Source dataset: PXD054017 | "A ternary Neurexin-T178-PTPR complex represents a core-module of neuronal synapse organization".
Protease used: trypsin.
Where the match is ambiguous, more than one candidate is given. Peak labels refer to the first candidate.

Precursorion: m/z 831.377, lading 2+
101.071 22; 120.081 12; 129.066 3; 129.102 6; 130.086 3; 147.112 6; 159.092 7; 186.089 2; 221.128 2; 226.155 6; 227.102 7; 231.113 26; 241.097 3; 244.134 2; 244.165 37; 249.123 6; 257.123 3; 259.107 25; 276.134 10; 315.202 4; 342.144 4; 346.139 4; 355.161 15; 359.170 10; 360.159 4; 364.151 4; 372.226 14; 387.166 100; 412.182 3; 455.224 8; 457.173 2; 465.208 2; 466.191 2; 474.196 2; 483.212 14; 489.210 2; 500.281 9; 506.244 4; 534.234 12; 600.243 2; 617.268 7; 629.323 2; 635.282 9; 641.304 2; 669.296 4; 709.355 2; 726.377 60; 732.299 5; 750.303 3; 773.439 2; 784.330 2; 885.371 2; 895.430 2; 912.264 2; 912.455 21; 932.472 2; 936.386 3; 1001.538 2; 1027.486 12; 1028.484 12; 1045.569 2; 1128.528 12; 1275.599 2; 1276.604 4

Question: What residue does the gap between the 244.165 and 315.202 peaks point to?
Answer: Taking the difference yields 71.037, in agreement with alanine (A), residue mass 71.037.

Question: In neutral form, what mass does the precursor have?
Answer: In daltons, 1660.739, from (m/z − 1.00728) × 2.

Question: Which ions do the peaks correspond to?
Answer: 147.112 y(1); 244.165 y(2); 315.202 y(3); 372.226 y(4); 500.281 y(5); 629.323 y(6); 726.377 y(7); 912.455 y(8); 1027.486 y(9); 1128.528 y(10); 1275.599 y(11); 259.107 b(2); 387.166 b(3); 534.234 b(4); 635.282 b(5); 750.303 b(6); 936.386 b(7); 129.102 y(1)-H2O; 130.086 y(1)-NH3; 226.155 y(2)-H2O; 709.355 y(7)-NH3; 895.430 y(8)-NH3; 241.097 b(2)-H2O; 617.268 b(5)-H2O; 732.299 b(6)-H2O; 231.113 a(2); 359.170 a(3); 129.066 int(GA); 221.128 int(FT-CO); 227.102 int(PE); 249.123 int(FT); 257.123 int(QGA); 276.134 int(FQ); 346.139 int(FTD-H2O); 355.161 int(PEQ); 364.151 int(FTD); 412.182 int(PEQG); 101.071 Imm-Q; 120.081 Imm-F; 159.092 Imm-W; 1028.484 y(9)+i

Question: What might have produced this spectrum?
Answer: [-17.0265]-QFQFTDWPEQGAPK [high]

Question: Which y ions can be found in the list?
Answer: y1, y2, y3, y4, y5, y6, y7, y8, y9, y10 and y11.

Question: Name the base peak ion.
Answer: mz=387.166; ion=b(3); description=the first 3 residues (QFQ), charge 1+

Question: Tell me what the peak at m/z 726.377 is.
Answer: At m/z 726.377 the ion is y(7), which denotes the last 7 residues (PEQGAPK), charge 1+.